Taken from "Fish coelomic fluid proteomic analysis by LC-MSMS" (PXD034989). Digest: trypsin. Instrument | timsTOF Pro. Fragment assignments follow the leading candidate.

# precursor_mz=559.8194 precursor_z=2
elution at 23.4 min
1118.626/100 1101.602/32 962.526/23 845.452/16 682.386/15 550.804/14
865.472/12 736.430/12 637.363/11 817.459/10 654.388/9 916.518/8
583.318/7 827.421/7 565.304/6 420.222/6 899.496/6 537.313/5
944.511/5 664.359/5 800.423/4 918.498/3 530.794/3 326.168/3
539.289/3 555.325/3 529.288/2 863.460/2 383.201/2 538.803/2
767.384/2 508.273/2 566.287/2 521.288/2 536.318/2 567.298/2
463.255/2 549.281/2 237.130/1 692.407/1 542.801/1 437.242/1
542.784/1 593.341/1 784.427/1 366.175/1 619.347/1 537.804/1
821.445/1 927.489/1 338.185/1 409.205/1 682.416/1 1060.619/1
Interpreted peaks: 536.318 -> y4 | 637.363 -> y5 | 736.430 -> y6 | 865.472 -> y7 | 962.526 -> y8 | 383.201 -> b3 | 583.318 -> b5 | 682.386 -> b6 | 845.452 -> b7 | 944.511 -> b8 | 420.222 -> y3-17 | 619.347 -> y5-18 | 237.130 -> b2-17 | 366.175 -> b3-17 | 565.304 -> b5-18 | 566.287 -> b5-17 | 927.489 -> b8-17 | 555.325 -> a5 | 654.388 -> a6 | 916.518 -> a8 | 550.804 -> precursor-18^2 | 1118.626 -> precursor | 326.168 -> int(PEV) | 463.255 -> int(VTVY)
Match: RPEVTVYVR
Certainty: very high
Chemical formula: C50H83N15O14 | Calculated mass: 1117.6244 Da | Precursor error: -0.1 ppm | Explained intensity: 71% | Bond coverage: 8 of 8 | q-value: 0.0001 | Protein match: Heme-binding protein 2 (A0A8C9XB23) | Protein positions: 120-128 | Order not fixed by the main ion series: none